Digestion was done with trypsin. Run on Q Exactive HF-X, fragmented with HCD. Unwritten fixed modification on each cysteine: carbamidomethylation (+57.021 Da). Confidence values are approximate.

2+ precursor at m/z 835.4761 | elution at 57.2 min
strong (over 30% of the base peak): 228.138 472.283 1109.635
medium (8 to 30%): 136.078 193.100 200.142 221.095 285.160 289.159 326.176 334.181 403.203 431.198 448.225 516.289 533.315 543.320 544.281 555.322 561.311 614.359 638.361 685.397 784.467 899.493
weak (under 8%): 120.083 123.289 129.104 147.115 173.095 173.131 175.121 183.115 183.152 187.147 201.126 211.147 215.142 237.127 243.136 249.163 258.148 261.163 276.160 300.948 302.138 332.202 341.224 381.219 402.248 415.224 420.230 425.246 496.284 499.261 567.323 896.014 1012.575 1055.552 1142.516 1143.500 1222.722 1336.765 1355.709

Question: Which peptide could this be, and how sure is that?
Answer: GYINLPIDVAAAPVEK 99%

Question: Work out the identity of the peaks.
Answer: {"147.115": "y1 +K", "276.160": "y2 +E", "472.283": "y4 +PV", "543.320": "y5 +A", "614.359": "y6 +A", "685.397": "y7 +A", "784.467": "y8 +V", "899.493": "y9 +D", "1012.575": "y10 +I", "1109.635": "y11 +P", "555.322": "y11++", "1222.722": "y12 +L", "1336.765": "y13 +N", "221.095": "b2 +GY", "334.181": "b3 +I", "448.225": "b4 +N", "561.311": "b5 +L", "129.104": "y1-H2O", "258.148": "y2-H2O", "431.198": "b4-NH3", "544.281": "b5-NH3", "193.100": "a2", "420.230": "a4", "533.315": "a5", "183.152": "int. LP-CO", "200.142": "int. IN-CO", "211.147": "int. LP", "228.138": "int. IN", "326.176": "int. PID", "341.224": "int. INL", "425.246": "int. PIDV", "496.284": "int. PIDVA", "567.323": "int. PIDVAA", "136.078": "immonium Y"}